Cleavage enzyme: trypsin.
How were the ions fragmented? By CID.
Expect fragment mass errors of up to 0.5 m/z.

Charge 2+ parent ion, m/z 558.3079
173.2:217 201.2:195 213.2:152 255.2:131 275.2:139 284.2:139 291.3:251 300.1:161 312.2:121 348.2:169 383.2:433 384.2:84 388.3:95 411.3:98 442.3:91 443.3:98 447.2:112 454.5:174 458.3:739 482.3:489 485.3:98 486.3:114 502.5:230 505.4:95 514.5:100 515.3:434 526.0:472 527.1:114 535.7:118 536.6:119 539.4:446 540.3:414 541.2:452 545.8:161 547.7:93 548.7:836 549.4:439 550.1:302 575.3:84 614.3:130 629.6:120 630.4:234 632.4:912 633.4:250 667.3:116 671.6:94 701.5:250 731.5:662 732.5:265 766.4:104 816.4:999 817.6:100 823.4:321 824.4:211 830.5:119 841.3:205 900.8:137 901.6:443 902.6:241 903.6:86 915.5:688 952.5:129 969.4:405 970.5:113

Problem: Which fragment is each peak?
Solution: 275.2 = y2, 388.3 = y3, 502.5 = y4, 630.4 = y5, 701.5 = y6, 816.4 = y7, 915.5 = y8, 458.3 = y8++, 201.2 = b2, 300.1 = b3, 486.3 = b5, 614.3 = b6, 841.3 = b8, 969.4 = b9, 485.3 = y4-NH3, 823.4 = b8-H2O, 952.5 = b9-NH3, 173.2 = a2, 549.4 = precursor-H2O++, 817.6 = y7 iso1, 970.5 = b9 iso1

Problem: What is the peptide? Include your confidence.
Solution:
1. SLVDAQNLQK (0.99)

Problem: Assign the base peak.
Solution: m/z 816.4 = y7; the last 7 residues (DAQNLQK), charge 1+.

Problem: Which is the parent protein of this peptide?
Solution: Spectrin beta chain, brain 4 (A0A8W8I7X5), residues 1634 to 1643 (other genes whose proteins hold it: 1).